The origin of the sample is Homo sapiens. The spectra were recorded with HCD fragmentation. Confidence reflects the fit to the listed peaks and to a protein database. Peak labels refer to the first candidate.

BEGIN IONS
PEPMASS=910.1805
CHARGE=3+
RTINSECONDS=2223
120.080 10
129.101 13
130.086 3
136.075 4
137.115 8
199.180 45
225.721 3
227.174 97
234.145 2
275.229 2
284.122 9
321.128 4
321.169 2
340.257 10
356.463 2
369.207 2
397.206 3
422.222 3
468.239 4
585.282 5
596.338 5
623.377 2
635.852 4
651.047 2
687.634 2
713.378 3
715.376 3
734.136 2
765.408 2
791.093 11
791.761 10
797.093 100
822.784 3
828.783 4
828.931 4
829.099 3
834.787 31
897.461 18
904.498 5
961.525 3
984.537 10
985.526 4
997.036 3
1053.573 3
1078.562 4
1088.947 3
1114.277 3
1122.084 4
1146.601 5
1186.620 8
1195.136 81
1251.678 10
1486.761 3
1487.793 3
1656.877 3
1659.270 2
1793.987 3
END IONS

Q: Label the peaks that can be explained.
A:
m/z 129.101: y1-H2O
m/z 130.086: y1-NH3
m/z 136.075: immonium Y
m/z 199.180: a2
m/z 227.174: b2
m/z 234.145: y2
m/z 284.122: int. PGE
m/z 321.169: y3
m/z 340.257: b3
m/z 397.206: int. LPGE
m/z 422.222: y4
m/z 585.282: y5
m/z 596.338: int. PGELAK
m/z 623.377: b6
m/z 635.852: y12++
m/z 713.378: y6
m/z 797.093: y23+++
m/z 828.931: y16++
m/z 834.787: y24+++
m/z 897.461: y17++
m/z 904.498: parent-NH3+++
m/z 961.525: y18++
m/z 984.537: y9
m/z 997.036: y19++
m/z 1053.573: y20++
m/z 1146.601: y22++
m/z 1186.620: y23-NH3++
m/z 1195.136: y23++
m/z 1251.678: y24++
m/z 1486.761: y14
m/z 1656.877: y16

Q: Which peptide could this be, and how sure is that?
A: LLLPGELAKHAVSEGTKAVTKYTSSK, very strong